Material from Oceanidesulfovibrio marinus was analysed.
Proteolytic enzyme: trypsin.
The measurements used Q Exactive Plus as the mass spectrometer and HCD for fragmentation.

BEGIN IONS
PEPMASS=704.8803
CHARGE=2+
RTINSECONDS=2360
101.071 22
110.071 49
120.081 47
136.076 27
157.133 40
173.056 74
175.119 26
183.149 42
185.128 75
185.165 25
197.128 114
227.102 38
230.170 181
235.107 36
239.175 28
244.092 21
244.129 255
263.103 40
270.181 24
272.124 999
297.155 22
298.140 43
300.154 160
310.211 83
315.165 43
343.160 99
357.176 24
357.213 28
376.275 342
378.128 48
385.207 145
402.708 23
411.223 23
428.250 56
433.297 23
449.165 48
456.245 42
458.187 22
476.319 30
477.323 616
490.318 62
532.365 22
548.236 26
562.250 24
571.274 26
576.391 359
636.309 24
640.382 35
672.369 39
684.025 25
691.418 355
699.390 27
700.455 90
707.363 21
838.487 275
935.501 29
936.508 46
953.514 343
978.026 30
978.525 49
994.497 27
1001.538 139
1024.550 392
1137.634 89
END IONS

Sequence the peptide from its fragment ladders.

A neutral mass of 1407.746 Da follows from the precursor at m/z 704.8803 with charge 2+.

Start at 19.018 (water plus a proton) and follow the y series from the C-terminus:
y1 376.275: +357.257 = K(+229.16)
y2 477.323: +101.048 = T
y3 576.391: +99.068 = V
y4 691.418: +115.027 = D
y5 838.487: +147.069 = F
y6 953.514: +115.027 = D
y7 1024.550: +71.036 = A
y8 1137.634: +113.084 = L/I
The gap from the last y ion to the whole peptide (MH+) is 271.12, which corresponds to a gap, perhaps D + R

b ladder from the N-terminus, baseline proton = 1.007:
b2 173.056: +172.049 = a gap, perhaps D + G
b3 272.124: +99.068 = V
b4 385.207: +113.083 = L/I
b5 456.245: +71.038 = A
b6 571.274: +115.029 = D

So far the sequence reads {172.049}VLADFDVTK(+229.16), with masses in place of the unread parts. Leu and Ile weigh the same, so both are written L.

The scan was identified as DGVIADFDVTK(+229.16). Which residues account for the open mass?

Gap 172.049 -> DG (172.048)
Peptide mass: 1407.745 Da (calculated).

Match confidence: secure
Annotated peaks: 120.081 immonium F; 157.133 internal IA-28; 173.056 b2; 185.128 internal IA; 230.170 tag ion; 235.107 internal DF-28; 244.129 a3; 263.103 internal DF; 270.181 internal GVI; 272.124 b3; 300.154 internal IAD; 357.213 a4; 376.275 y1; 378.128 internal DFD; 385.207 b4; 428.250 a5; 449.165 internal ADFD; 456.245 b5; 477.323 y2; 571.274 b6; 576.391 y3; 691.418 y4; 838.487 y5; 935.501 y6-18; 953.514 y6; 1024.550 y7; 1137.634 y8